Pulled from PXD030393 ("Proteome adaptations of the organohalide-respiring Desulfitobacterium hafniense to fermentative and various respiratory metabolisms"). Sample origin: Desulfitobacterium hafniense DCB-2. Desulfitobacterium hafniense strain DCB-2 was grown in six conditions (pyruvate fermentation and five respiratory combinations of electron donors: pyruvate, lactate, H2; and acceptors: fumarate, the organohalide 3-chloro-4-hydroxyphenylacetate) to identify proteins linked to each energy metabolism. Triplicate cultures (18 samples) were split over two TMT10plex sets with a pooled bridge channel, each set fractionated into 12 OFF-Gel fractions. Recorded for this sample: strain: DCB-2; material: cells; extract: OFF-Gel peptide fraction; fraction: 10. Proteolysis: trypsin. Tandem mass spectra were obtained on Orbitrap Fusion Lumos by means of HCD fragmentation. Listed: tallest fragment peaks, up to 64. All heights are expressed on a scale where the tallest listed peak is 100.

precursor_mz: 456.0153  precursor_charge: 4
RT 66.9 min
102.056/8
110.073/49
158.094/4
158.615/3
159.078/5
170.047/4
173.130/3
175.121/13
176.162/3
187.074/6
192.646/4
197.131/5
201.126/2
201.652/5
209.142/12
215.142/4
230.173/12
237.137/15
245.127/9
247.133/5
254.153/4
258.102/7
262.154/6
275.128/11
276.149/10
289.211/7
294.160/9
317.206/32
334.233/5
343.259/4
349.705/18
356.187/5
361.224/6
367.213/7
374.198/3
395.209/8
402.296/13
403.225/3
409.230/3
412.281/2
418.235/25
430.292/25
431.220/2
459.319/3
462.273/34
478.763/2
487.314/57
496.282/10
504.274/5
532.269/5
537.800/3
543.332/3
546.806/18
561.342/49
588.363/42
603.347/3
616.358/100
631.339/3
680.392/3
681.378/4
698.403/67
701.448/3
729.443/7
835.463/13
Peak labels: 175.121 is y1 +R, 262.154 is y2 +S, 361.224 is y3 +V, 462.273 is y4 +T, 561.342 is y5 +V, 698.403 is y6 +H, 349.705 is y6(2+), 835.463 is y7 +H, 418.235 is y7(2+), 496.282 is y9(2+) +GV, 546.806 is y10(2+) +T, 603.347 is y11(2+) +I, 317.206 is b1 +[TMT6plex]-S, 430.292 is b2 +I, 487.314 is b3 +G, 616.358 is b4 +E, 729.443 is b5 +I, 680.392 is b11(2+), 158.094 is y1-NH3, 245.127 is y2-NH3, 543.332 is y5-H2O, 681.378 is y6-NH3, 409.230 is y7-H2O(2+), 537.800 is y10-H2O(2+), 412.281 is b2-H2O, 289.211 is a1, 402.296 is a2, 459.319 is a3, 588.363 is a4, 701.448 is a5, 159.078 is int TG, 173.130 is int VT-CO, 187.074 is int GE, 197.131 is int IT-H2O, 201.126 is int VT, 209.142 is int VH-CO, 215.142 is int IT, 237.137 is int VH, 247.133 is int HH-CO, 275.128 is int HH, 294.160 is int GVH, 374.198 is int VHH, 395.209 is int TGVH, 431.220 is int GVHH, 102.056 is imm. E, 110.073 is imm. H, 230.173 is intact tag
Leading candidate: [TMT6plex]-SIGEITGVHHVTVSR
Confidence: secure
Formula: C76[13C]4H134N23[15N]O24; Calculated monoisotopic mass: 1820.0107 Da; Precursor error: +11.7 ppm; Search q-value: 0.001; Observed mass: 1820.032 Da